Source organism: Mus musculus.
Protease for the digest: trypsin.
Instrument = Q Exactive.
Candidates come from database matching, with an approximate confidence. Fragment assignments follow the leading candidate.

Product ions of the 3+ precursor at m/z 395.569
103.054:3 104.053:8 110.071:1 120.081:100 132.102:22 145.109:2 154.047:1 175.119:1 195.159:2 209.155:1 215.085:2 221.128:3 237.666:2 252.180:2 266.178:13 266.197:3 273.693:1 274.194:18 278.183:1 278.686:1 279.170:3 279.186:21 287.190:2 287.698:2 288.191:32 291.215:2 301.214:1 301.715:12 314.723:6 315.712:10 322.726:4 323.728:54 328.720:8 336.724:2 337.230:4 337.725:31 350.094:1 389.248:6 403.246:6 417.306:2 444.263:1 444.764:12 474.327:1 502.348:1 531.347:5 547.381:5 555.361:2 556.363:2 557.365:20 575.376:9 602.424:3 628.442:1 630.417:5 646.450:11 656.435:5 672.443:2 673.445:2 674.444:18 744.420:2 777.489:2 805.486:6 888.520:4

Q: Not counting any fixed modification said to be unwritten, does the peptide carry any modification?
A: Yes. To be listed: an iTRAQ 4-plex tag on the N-terminus and an iTRAQ 4-plex tag on K1.

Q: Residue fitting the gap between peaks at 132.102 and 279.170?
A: The gap equals 147.068 and corresponds to phenylalanine (F), which has a residue mass of 147.068.

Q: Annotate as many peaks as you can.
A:
104.053,Imm-M
120.081,Imm-F
132.102,y1
145.109,intact tag
209.155,b1++
237.666,b2++
279.170,y2
279.186,b3-H2O++
288.191,b3++
328.720,b4-H2O++
337.725,b4++
403.246,b5++
417.306,b1
444.764,b6-H2O++
474.327,b2
547.381,a3
557.365,b3-H2O
575.376,b3
646.450,a4
656.435,b4-H2O
674.444,b4
777.489,a5
805.486,b5
888.520,b6-H2O

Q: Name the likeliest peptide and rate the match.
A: [+144.1021]-K[+144.1021]GTVMTFL, 99%

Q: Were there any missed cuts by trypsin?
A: 1 skipped, after K1.